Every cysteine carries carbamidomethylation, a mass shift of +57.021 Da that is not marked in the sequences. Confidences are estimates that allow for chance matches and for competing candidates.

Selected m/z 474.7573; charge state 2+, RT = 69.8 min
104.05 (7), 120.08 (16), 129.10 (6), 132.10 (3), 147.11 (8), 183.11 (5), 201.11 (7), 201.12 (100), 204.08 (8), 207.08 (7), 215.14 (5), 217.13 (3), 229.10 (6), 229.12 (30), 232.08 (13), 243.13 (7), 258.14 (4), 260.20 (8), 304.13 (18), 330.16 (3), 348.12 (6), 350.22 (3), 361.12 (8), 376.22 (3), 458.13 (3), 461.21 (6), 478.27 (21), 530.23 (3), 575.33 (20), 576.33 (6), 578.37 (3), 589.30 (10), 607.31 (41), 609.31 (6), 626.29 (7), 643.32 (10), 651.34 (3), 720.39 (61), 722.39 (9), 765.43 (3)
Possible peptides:
* DLIESMLK 99%
Formula: C41H73N9O14S
Share of listed intensity explained: 63%
Source protein: L-lactate dehydrogenase B chain (LDHB, P07195)
Position in protein: 259-266
Organism: Homo sapiens
Observed mass: 947.500 Da
Peptide ends: one end was not made by the enzyme
Residues whose order the peaks leave open: D1-L2, S5-M6
Fragment matches: imm. M 104.05 | y1-H2O 129.10 | y1 147.11 | a2 201.12 | internal-IE-CO 215.14 | b2 229.12 | internal-IE 243.13 | y2 260.20 | internal-IES 330.16 | internal-ESM 348.12 | y4 478.27 | y5-H2O 589.30 | y5 607.31 | y6 720.39

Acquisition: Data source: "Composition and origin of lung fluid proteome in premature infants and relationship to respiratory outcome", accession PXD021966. Species sampled: Homo sapiens. Sample conditions: material: tracheal aspirate; clinical group: intubated premature infant with lung injury. Protease: trypsin. These are HCD spectra acquired on Q Exactive.